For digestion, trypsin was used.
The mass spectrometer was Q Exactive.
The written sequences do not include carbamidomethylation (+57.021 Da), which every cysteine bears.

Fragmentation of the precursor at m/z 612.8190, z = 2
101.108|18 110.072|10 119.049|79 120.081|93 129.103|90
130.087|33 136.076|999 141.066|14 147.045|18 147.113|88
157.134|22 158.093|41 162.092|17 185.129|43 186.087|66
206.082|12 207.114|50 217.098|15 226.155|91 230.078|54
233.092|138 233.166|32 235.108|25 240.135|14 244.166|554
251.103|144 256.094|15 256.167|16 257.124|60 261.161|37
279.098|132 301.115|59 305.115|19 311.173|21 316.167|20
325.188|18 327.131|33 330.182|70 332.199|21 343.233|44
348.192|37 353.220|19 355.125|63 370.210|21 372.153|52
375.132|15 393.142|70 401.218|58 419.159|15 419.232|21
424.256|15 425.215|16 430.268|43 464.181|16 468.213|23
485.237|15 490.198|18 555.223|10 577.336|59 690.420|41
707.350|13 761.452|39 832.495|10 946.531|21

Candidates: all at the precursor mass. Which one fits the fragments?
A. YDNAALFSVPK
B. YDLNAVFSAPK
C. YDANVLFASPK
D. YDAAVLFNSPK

A
Matched ions (b and y): 12 for A, 4 for B, 6 for C and 4 for D.

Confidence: 99%
Interpreted peaks:
136.076: imm(Y)
244.166: y2
251.103: a2
279.098: b2
120.081: imm(F)
226.155: y2-H2O
129.103: y1-H2O
147.113: y1
330.182: internal LFS-H2O
393.142: b3
186.087: internal NA
257.124: internal NAA
577.336: y5
301.115: internal DNA
230.078: internal DN
372.153: internal DNAA
207.114: internal FS-CO
343.233: y3
185.129: internal AL
430.268: y4
690.420: y6
158.093: internal NA-CO
761.452: y7
348.192: internal LFS
261.161: internal LF
130.087: y1-NH3
233.166: internal LF-CO
235.108: internal FS
157.134: internal AL-CO
370.210: internal NAAL
419.232: internal ALFS
332.199: internal ALF
946.531: y9
101.108: imm(K)
464.181: b4
256.167: internal AAL
217.098: internal FS-H2O
375.132: b3-H2O
832.495: y8